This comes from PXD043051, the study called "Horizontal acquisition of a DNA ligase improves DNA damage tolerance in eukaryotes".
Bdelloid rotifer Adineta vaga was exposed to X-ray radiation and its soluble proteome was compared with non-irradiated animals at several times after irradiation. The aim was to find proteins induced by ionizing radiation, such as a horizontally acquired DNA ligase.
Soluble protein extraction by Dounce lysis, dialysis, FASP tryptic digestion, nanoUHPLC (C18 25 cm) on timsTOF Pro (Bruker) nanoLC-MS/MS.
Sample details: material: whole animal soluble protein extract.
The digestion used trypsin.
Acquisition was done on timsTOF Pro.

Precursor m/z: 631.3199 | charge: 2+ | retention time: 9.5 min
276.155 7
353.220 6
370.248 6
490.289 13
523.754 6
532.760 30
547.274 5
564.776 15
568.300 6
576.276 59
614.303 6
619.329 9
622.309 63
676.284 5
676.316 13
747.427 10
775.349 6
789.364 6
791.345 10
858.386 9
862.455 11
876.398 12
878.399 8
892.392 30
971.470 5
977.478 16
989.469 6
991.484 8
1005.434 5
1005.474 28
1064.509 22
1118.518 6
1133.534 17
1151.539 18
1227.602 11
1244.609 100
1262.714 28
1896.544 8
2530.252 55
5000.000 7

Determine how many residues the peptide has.
A total of 11 residues.

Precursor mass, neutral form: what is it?
First m/z − 1.00728, then × 2: 1260.625 Da.

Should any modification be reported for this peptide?
No, nothing to report.

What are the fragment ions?
276.155  y2
547.274  y5
676.316  y6
791.345  y7
892.392  y8
1005.474  y9
370.248  b3
353.220  b3-NH3
622.309  p-H2O++

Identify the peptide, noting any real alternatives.
1. QKITDEAEAEK [99%]

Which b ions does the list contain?
b3.

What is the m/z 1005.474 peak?
That's y9 at m/z 1005.474, in other words the last 9 residues (ITDEAEAEK), charge 1+.